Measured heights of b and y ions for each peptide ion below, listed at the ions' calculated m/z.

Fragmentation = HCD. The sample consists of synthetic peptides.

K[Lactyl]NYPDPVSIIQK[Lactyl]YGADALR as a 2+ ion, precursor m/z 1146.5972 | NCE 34
175.119	276 (y1);
288.203	43 (y2);
315.166	1000 (b2);
359.240	445 (y3);
474.267	56 (y4);
478.230	678 (b3);
545.304	47 (y5);
602.326	269 (y6);
690.309	82 (b5);
765.389	307 (y7);
874.449	73 (b14++);
965.505	241 (y8);
1093.564	270 (y9);
1206.648	400 (y10);
1319.732	126 (y11);
1406.764	312 (y12);
1505.832	39 (y13);
1602.885	262 (y14);
1747.890	56 (b14);
1814.965	106 (y16)

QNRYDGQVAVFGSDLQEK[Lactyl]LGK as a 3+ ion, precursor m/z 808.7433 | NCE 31
147.113	688 (y1);
204.134	903 (y2);
243.109	102 (b2);
259.171	48 (y4++);
317.218	659 (y3);
387.721	120 (y6++);
399.210	148 (b3);
431.694	863 (b7++);
444.263	94 (y7++);
481.228	648 (b8++);
501.777	63 (y8++);
516.747	971 (b9++);
517.334	496 (y4);
545.293	71 (y9++);
562.273	91 (b4);
566.281	356 (b10++);
646.377	171 (y5);
647.338	253 (y11++);
677.300	268 (b5);
696.872	69 (y12++);
711.842	15 (b13++);
734.322	138 (b6);
774.436	387 (y6);
862.380	476 (b7);
887.520	292 (y7);
954.448	104 (b17++);
961.449	359 (b8);
1002.547	290 (y8);
1013.510	103 (y18++);
1032.486	850 (b9);
1054.506	33 (b18++);
1089.579	149 (y9);
1131.554	705 (b10);
1146.600	1000 (y10);
1278.623	53 (b11);
1293.668	734 (y11);
1392.737	20 (y12);
1463.774	68 (y13);
1537.703	70 (b14);
1650.787	21 (b15)

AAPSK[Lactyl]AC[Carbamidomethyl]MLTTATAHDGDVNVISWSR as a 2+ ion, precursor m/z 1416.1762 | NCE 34
175.119	464 (y1);
262.151	179 (y2);
448.230	310 (y3);
527.282	310 (b5);
535.262	510 (y4);
648.346	250 (y5);
747.415	203 (y6);
861.458	189 (y7);
960.526	593 (y8);
1132.575	1000 (y10);
1247.601	302 (y11);
1384.660	568 (y12);
1455.698	254 (y13);
1556.745	480 (y14);
1728.830	244 (y16);
1829.878	327 (y17)

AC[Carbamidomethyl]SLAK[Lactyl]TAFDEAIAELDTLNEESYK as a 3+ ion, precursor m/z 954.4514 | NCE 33
147.113	160 (y1);
199.108	16 (y3++);
310.176	163 (y2);
397.208	373 (y3);
526.251	288 (y4);
655.293	219 (y5);
706.333	49 (y12++);
769.336	695 (y6);
825.888	18 (b15++);
882.420	376 (y7);
983.468	484 (y8);
1022.498	53 (b9);
1098.495	1000 (y9);
1137.525	157 (b10);
1211.579	480 (y10);
1340.622	436 (y11);
1411.659	550 (y12);
1450.688	94 (b13);
1524.743	92 (y13);
1595.780	23 (y14)

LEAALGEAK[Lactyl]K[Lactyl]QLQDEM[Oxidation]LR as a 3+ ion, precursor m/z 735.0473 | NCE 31
175.119	1000 (y1);
243.134	717 (b2);
288.203	175 (y2);
314.171	724 (b3);
340.158	25 (y5++);
385.208	323 (b4);
435.238	142 (y3);
498.292	142 (b5);
555.314	62 (b6);
564.281	302 (y4);
578.316	46 (b10++);
679.308	352 (y5);
684.356	105 (b7);
698.888	15 (b12++);
755.393	375 (b8);
807.367	743 (y6);
853.425	461 (y13++);
884.952	95 (b15++);
920.451	539 (y7);
955.509	243 (b9);
958.469	12 (b16++);
1048.509	393 (y8);
1248.625	272 (y9);
1448.741	69 (y10)

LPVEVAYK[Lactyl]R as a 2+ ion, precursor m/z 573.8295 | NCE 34
175.119	294 (y1);
211.144	243 (b2);
310.213	57 (b3);
375.235	40 (y2);
439.255	75 (b4);
517.287	275 (y8++);
538.298	131 (y3);
609.336	438 (y4);
708.404	493 (y5);
837.446	1000 (y6);
936.515	688 (y7);
1033.568	245 (y8)

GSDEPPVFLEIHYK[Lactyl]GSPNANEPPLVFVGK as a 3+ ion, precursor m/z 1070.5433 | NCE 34
145.061	61 (b2);
147.113	89 (y1);
204.134	333 (y2);
260.088	240 (b3);
303.203	207 (y3);
380.242	12 (y7++);
389.130	84 (b4);
428.768	60 (y8++);
450.271	396 (y4);
486.183	77 (b5);
549.340	179 (y5);
583.236	17 (b6);
662.424	23 (y6);
682.304	61 (b7);
691.377	36 (y13++);
759.476	129 (y7);
829.373	41 (b8);
856.529	1000 (y8);
863.462	22 (y16++);
942.457	18 (b9);
985.572	68 (y9);
1013.523	36 (y18++);
1099.615	103 (y10);
1134.587	18 (y20++);
1170.652	46 (y11);
1362.723	31 (y24++);
1381.747	122 (y13);
1411.250	32 (y25++);
1468.779	33 (y14);
1525.801	84 (y15);
1725.917	38 (y16);
1888.980	24 (y17)

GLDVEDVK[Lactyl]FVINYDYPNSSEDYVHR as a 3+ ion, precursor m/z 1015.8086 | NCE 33
171.113	275 (b2);
175.119	144 (y1);
286.140	563 (b3);
312.178	168 (y2);
385.208	98 (b4);
411.246	67 (y3);
453.209	12 (y7++);
514.251	42 (b5);
553.747	30 (y9++);
574.310	257 (y4);
602.273	198 (y10++);
629.278	67 (b6);
683.805	55 (y11++);
689.337	105 (y5);
728.346	79 (b7);
741.318	15 (y12++);
818.379	64 (y6);
879.871	28 (y14++);
905.411	146 (y7);
928.462	29 (b8);
936.413	16 (y15++);
992.443	185 (y8);
1059.482	18 (y17++);
1075.531	44 (b9);
1106.486	137 (y9);
1174.599	21 (b10);
1203.539	1000 (y10);
1366.602	295 (y11);
1367.624	223 (b23++);
1481.629	179 (y12);
1644.693	83 (y13);
1758.735	140 (y14);
1871.819	54 (y15);
1970.888	23 (y16)

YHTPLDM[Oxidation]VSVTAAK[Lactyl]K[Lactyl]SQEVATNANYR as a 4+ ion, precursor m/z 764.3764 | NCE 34
175.119	344 (y1);
301.130	1000 (b2);
338.182	32 (y2);
402.177	347 (b3);
452.225	54 (y3);
601.638	15 (b15+++);
801.895	160 (b14++);
901.953	122 (b15++);
948.477	15 (y16++);
1159.073	19 (b20++)

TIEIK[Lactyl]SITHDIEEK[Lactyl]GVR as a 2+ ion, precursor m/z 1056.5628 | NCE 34
175.119	281 (y1);
215.139	1000 (b2);
331.209	89 (y3);
344.182	631 (b3);
457.266	141 (b4);
531.325	168 (y4);
577.794	46 (y9++);
657.382	56 (b5);
660.367	146 (y5);
744.414	52 (b6);
789.410	94 (y6);
828.434	56 (y13++);
902.494	302 (y7);
1017.521	264 (y8);
1154.580	276 (y9);
1255.628	513 (y10);
1368.712	151 (y11);
1455.744	305 (y12);
1655.860	106 (y13)

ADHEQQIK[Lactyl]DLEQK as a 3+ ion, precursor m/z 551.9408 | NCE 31
138.089	6 (y2++);
147.113	893 (y1);
187.071	33 (b2);
259.153	128 (y4++);
275.171	454 (y2);
291.119	172 (b5++);
324.130	246 (b3);
355.149	208 (b6++);
404.214	224 (y3);
411.691	11 (b7++);
416.724	260 (y6++);
453.173	374 (b4);
473.266	120 (y7++);
511.749	18 (b8++);
517.298	374 (y4);
569.262	22 (b9++);
581.231	461 (b5);
625.804	12 (b10++);
632.325	794 (y5);
690.326	19 (b11++);
709.290	979 (b6);
734.376	21 (y11++);
822.374	449 (b7);
832.441	1000 (y6);
945.525	151 (y7);
1022.490	12 (b8);
1137.517	35 (b9)

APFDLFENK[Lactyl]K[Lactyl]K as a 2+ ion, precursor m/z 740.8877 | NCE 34
147.113	193 (y1);
169.097	595 (b2);
316.166	89 (b3);
347.229	456 (y2);
431.193	471 (b4);
544.277	110 (b5);
547.345	262 (y3);
661.388	438 (y4);
691.345	39 (b6);
705.369	270 (y10++);
790.430	549 (y5);
820.388	37 (b7);
937.499	1000 (y6);
1050.583	519 (y7);
1134.547	62 (b9);
1165.610	891 (y8);
1312.678	753 (y9);
1409.731	26 (y10)

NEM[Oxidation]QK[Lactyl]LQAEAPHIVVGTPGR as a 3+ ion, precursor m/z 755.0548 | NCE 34
175.119	387 (y1);
244.093	294 (b2);
329.193	245 (y3);
391.128	255 (b3);
430.241	59 (y4);
468.275	227 (y9++);
487.262	445 (y5);
516.801	381 (y10++);
519.187	112 (b4);
552.320	223 (y11++);
586.331	538 (y6);
616.841	88 (y12++);
652.359	393 (y13++);
685.399	989 (y7);
716.389	288 (y14++);
719.303	149 (b5);
772.931	390 (y15++);
798.483	556 (y8);
832.387	28 (b6);
872.989	146 (y16++);
935.542	196 (y9);
1010.536	68 (y18++);
1032.595	1000 (y10);
1103.632	325 (y11);
1232.675	207 (y12);
1303.712	268 (y13);
1431.770	119 (y14);
1544.854	98 (y15)